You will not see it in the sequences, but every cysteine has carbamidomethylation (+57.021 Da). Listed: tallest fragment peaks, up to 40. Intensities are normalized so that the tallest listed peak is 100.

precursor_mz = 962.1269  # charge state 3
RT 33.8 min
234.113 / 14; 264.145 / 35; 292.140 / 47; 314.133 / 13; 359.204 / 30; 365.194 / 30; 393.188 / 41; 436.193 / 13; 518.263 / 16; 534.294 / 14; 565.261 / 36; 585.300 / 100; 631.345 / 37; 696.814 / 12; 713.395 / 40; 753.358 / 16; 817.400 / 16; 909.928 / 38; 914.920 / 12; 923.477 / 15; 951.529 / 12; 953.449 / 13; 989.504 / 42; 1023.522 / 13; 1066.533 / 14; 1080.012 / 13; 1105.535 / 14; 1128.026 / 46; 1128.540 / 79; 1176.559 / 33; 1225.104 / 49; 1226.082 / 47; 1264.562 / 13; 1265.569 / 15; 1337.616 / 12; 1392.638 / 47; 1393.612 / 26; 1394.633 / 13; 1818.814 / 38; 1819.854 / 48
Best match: [Carbamyl]-TPGHPPPPEIPSELGACDFEKPESPR - highly likely, 90%
Modified residues: carbamylation on the N-terminus
Matched intensity: 59%
Bonds covered: 12 of 25
Observed mass: 2883.359 Da
Fragment assignments: y5 at 585.300 | y22^2 at 1225.104 | internal PGH at 292.140 | y12 at 1392.638 | y20^2 at 1128.026 | y8 at 989.504 | y6 at 713.395 | y16 at 1818.814 | y16^2 at 909.928 | internal PPPPEI at 631.345 | y21^2 at 1176.559 | y3 at 359.204 | internal PPPPE at 518.263 | y13^2 at 753.358 | y10 M+1 at 1265.569 | internal PPPEI at 534.294 | b10 at 1066.533 | b4 at 436.193 | b9 at 953.449 | internal PSE at 314.133 | y10 at 1264.562 | y12^2 at 696.814

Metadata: Species sampled: Homo sapiens. Tissue protein digested; peptides fractionated by basic reversed-phase LC into 12 fractions; label-free LC-MS/MS on Q Exactive (data-dependent acquisition), duplicate injections. Conditions of this sample: material: lung tissue; clinical group: lung squamous cell carcinoma tumor; method: label-free LC-MS/MS, Q Exactive, basic reversed-phase fractionation; fraction: bRPLC fraction 11. The peptides come from proteins digested with trypsin. Which fragmentation method? HCD.